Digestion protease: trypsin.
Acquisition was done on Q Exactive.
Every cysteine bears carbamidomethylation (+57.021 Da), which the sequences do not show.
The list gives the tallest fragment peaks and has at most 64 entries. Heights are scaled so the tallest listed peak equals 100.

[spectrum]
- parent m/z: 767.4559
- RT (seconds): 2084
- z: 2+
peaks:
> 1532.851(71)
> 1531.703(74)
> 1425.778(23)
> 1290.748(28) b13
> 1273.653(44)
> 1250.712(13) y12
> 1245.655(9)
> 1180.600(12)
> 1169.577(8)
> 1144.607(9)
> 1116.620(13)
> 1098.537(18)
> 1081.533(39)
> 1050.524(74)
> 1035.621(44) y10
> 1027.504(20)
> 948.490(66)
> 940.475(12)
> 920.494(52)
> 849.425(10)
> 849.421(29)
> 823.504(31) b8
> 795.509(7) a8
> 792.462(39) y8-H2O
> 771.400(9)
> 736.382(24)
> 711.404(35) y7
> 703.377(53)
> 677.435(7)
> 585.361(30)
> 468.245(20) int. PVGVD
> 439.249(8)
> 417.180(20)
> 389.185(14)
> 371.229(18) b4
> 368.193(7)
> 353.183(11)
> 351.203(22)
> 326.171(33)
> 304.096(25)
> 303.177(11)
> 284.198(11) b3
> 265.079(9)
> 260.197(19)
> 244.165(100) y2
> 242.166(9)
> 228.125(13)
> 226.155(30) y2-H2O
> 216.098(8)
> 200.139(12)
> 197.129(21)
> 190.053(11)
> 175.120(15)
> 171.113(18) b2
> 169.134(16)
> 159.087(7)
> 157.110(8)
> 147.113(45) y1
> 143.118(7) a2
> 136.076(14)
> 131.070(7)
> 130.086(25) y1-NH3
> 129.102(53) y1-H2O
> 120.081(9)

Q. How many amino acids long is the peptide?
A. 15 residues long.

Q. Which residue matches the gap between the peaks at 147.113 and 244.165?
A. That is a gap of 97.052, so it matches proline (P) (residue mass 97.053).

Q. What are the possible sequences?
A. VAISQPKVPVGVDPK 0.99